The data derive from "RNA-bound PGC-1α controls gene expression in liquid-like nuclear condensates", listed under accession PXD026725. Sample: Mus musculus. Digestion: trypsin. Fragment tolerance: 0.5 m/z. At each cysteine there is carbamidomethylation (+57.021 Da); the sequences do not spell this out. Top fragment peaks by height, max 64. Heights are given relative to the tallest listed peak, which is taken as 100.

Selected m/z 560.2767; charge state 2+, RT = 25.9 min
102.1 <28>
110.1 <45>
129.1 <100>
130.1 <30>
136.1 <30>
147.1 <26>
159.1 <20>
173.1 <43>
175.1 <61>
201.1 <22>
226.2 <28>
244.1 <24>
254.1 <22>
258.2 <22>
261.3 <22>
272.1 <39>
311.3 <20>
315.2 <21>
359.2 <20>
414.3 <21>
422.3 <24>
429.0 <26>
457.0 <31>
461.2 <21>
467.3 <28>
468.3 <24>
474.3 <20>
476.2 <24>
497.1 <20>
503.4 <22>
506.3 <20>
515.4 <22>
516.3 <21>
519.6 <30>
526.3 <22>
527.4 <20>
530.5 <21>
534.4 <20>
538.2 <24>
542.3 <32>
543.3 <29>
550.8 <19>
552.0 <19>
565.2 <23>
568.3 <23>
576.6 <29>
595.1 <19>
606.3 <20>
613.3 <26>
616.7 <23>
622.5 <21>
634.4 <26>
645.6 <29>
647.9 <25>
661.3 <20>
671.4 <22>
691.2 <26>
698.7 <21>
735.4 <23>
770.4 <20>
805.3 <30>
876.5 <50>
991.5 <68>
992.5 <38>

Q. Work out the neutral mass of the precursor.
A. With 1.00728 as the proton mass, (m/z − 1.00728) × 2 = 1118.539 Da.

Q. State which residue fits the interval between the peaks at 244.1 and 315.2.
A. Spacing 71.1 -> alanine (A), residue mass 71.0.

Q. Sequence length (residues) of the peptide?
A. The peptide is 9 residues long.

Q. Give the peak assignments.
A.
- y_1 +R, 175.1
- y_4 +LVE, 516.3
- y_6 +CE, 805.3
- y_7 +A, 876.5
- y_8 +D, 991.5
- b_2 +KD, 244.1
- b_3 +A, 315.2
- b_2-H2O, 226.2
- y_8 13C, 992.5

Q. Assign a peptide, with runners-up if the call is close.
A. KDACELVER
Match probability: 99%

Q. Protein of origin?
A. Translation machinery-associated protein 16 (Tma16, Q9CR02), residues 72 to 80.

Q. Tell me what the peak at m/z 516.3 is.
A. m/z 516.3 is y_4: the last 4 residues (LVER), charge 1+.